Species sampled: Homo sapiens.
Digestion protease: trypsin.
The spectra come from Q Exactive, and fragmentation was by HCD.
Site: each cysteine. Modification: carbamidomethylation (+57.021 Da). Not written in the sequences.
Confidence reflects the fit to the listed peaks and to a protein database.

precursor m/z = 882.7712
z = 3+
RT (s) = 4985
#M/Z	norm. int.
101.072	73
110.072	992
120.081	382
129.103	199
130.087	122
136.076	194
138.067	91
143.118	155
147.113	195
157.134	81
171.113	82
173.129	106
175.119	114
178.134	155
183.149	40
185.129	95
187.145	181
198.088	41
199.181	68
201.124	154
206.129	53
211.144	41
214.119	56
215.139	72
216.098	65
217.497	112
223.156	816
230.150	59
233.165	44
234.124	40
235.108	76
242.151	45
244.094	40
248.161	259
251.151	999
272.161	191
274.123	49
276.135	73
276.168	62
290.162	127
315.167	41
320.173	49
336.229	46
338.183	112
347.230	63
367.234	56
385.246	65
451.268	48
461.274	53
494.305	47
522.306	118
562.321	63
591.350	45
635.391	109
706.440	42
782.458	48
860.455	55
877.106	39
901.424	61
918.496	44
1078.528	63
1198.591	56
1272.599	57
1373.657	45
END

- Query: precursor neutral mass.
  2645.292 Da = 3 × (m/z − 1.00728).

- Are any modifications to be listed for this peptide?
  No modification to report.

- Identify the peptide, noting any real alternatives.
  HLSLALFQSFETGHCLNETNVTK
Assignment confidence: 99%

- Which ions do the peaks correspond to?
  147.113 (y1) | 248.161 (y2) | 347.230 (y3) | 461.274 (y4) | 562.321 (y5) | 918.496 (y8) | 1078.528 (y9) | 1272.599 (y11) | 1373.657 (y12) | 1198.591 (y21++) | 251.151 (b2) | 338.183 (b3) | 451.268 (b4) | 522.306 (b5) | 635.391 (b6) | 782.458 (b7) | 129.103 (y1-H2O) | 130.087 (y1-NH3) | 230.150 (y2-H2O) | 320.173 (b3-H2O) | 223.156 (a2) | 877.106 (p-NH3+++) | 157.134 (int LA-CO) | 173.129 (int LS-CO) | 185.129 (int LA) | 198.088 (int QS-H2O) | 201.124 (int LS) | 214.119 (int NV) | 216.098 (int QS) | 235.108 (int SF) | 244.094 (int NE) | 272.161 (int SLA) | 274.123 (int CL) | 276.135 (int FQ) | 315.167 (int TNV) | 385.246 (int LSLA) | 101.072 (imm Q) | 110.072 (imm H) | 120.081 (imm F)

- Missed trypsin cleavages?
  Count: 0.

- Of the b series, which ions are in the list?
  b2, b3, b4, b5, b6 and b7.

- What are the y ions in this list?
  y1, y2, y3, y4, y5, y8, y9, y11, y12 and y21.